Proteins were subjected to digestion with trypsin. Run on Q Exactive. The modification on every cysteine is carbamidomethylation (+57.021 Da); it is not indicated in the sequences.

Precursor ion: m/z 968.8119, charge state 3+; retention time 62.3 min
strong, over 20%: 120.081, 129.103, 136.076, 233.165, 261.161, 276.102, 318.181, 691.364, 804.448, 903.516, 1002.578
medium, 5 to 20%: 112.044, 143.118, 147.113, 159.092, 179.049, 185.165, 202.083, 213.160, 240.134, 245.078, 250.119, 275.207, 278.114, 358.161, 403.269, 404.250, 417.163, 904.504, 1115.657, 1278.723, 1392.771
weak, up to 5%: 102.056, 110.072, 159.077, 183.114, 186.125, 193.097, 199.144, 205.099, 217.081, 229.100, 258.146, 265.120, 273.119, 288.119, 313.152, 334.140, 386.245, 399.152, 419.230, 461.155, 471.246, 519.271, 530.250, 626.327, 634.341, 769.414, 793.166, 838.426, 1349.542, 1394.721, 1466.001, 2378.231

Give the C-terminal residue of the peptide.
Residue: lysine (K).

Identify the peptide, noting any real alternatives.
LFGINSAETDEDGYNYIVVIGTEEKK
Confidence in the match: 99%

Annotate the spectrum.
imm(E)	102.056
imm(F)	120.081
y_1-H2O	129.103
imm(Y)	136.076
y_1	147.113
internal SA	159.077
internal IV-CO	185.165
internal VV	199.144
internal NS	202.083
internal FG	205.099
internal IV	213.160
internal TD	217.081
a_2	233.165
internal DE	245.078
internal YN-CO	250.119
y_4-H2O++	258.146
b_2	261.161
internal NSA	273.119
y_2	275.207
internal YN	278.114
internal SAE	288.119
b_3	318.181
y_3-H2O	386.245
y_3	404.250
internal AETD	417.163
internal TDED	461.155
y_5	634.341
y_6	691.364
y_13-H2O++	769.414
y_7	804.448
y_8	903.516
y_9	1002.578
y_10	1115.657
y_11	1278.723
y_12	1392.771

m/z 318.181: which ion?
Ion: b_3. m/z: 318.181. Corresponds to the first 3 residues (LFG), charge 1+.

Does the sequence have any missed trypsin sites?
Missed cleavages: 1; C-terminal to K25.

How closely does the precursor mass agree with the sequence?
Computed m/z 968.8098, giving +2.1 ppm error.